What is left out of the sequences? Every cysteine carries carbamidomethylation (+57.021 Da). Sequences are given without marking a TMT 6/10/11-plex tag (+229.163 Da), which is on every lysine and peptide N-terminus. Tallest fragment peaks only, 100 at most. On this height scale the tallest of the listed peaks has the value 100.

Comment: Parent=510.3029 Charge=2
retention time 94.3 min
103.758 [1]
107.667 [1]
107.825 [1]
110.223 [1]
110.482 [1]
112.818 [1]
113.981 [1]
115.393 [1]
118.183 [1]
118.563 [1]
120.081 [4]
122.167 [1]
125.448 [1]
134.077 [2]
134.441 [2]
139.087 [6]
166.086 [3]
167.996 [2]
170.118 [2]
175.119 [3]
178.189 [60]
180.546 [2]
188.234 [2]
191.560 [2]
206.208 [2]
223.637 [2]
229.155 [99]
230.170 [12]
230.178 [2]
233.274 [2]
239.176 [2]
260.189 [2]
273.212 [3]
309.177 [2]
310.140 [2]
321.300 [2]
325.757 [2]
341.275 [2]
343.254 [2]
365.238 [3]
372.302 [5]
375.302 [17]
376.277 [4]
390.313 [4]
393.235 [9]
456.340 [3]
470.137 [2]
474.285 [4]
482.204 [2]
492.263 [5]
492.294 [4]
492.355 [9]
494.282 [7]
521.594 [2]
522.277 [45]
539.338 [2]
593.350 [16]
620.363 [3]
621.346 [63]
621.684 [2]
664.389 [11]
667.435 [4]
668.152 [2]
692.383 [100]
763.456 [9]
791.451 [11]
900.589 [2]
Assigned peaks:
229.16	y2
393.24	b1
522.28	b2
621.35	b3
692.38	b4
791.45	b5
365.24	a1
494.28	a2
593.35	a3
664.39	a4
763.46	a5
230.17	whole tag
Candidates: {"YEVAVPL": "75%"}
Precursor neutral mass: 1018.591 Da

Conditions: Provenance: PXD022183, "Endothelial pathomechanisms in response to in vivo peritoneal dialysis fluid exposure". The sample originates from Homo sapiens. Peptides were generated by digestion with trypsin. Acquired on Q Exactive with HCD.